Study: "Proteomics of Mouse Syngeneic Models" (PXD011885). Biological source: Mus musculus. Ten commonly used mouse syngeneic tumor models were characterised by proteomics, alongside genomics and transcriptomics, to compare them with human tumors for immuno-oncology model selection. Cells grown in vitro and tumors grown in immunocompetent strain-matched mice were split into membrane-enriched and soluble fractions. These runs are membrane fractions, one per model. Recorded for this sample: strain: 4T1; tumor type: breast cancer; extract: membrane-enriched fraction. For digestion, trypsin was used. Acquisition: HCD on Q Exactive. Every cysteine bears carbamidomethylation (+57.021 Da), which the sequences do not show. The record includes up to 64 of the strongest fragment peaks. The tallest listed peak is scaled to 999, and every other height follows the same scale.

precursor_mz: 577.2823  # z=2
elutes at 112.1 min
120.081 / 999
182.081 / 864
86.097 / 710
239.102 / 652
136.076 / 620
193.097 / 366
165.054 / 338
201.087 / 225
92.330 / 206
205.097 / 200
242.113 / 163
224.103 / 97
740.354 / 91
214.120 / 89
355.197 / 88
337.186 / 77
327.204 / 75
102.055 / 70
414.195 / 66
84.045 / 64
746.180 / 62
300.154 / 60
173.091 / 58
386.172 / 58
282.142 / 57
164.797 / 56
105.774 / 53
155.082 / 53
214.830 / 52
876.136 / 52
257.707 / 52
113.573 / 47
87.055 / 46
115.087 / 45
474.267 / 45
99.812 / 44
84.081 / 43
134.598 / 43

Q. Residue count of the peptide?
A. Number of residues: 11.

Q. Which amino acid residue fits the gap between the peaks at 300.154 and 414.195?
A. Observed difference: 114.041. Matching residue: asparagine (N). Residue mass: 114.043.

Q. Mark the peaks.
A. 182.081: y1 +Y; 239.102: y2 +G; 386.172: y3 +F; 740.354: y7; 201.087: b2 +EA; 300.154: b3 +V; 414.195: b4 +N; 282.142: b3-H2O; 102.055: a1; 173.091: a2; 155.082: int PG; 205.097: int FG; 214.120: int VN; 224.103: int PGS-H2O; 242.113: int PGS; 355.197: int PGSL; 84.045: imm E-H2O; 86.097: imm L/I; 87.055: imm N; 120.081: imm F; 136.076: imm Y

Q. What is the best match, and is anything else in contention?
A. EAVNPGSLFGY [0.99]

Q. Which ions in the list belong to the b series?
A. b2, b3 and b4.